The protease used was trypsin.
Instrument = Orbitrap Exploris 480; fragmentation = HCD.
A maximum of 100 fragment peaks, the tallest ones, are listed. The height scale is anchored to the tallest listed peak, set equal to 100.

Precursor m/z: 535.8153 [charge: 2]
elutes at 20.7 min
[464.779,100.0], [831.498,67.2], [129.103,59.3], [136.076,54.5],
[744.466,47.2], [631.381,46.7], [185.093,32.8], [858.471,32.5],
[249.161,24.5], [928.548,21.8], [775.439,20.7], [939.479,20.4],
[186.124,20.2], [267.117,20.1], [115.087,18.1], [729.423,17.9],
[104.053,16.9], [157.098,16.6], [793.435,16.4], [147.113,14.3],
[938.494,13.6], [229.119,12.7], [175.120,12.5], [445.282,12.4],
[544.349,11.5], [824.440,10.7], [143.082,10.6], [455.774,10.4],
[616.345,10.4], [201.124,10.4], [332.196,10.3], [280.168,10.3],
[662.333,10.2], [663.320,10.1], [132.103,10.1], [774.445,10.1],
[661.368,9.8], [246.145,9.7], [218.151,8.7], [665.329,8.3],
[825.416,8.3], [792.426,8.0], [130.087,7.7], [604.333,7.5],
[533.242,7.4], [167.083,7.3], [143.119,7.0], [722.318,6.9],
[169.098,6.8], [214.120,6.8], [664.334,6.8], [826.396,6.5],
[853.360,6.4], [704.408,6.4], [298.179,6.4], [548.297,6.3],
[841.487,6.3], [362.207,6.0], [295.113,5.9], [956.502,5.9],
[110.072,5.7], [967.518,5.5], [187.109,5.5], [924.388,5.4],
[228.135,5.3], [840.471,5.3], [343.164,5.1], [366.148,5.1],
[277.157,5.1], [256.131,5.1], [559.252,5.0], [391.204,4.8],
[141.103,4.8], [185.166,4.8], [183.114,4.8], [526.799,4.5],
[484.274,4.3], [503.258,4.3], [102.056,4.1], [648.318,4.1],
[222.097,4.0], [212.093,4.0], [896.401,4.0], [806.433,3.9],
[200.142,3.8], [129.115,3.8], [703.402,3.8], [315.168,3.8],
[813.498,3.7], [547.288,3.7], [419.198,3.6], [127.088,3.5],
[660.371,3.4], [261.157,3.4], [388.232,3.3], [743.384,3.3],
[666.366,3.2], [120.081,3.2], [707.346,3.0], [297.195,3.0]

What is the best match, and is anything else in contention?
{"AAPSLSVLNAK": 0.99}

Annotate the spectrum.
115.087,a2
129.103,y1-H2O
130.087,y1-NH3
143.082,b2
147.113,y1
200.142,y2-H2O
201.124,y2-NH3
218.151,y2
256.131,internal-APS
280.168,internal-PSL-H2O
298.179,internal-PSL
315.168,y3-NH3
332.196,y3
445.282,y4
455.774,y9-H2O^2+
464.779,y9^2+
544.349,y5
631.381,y6
744.466,y7
831.498,y8
928.548,y9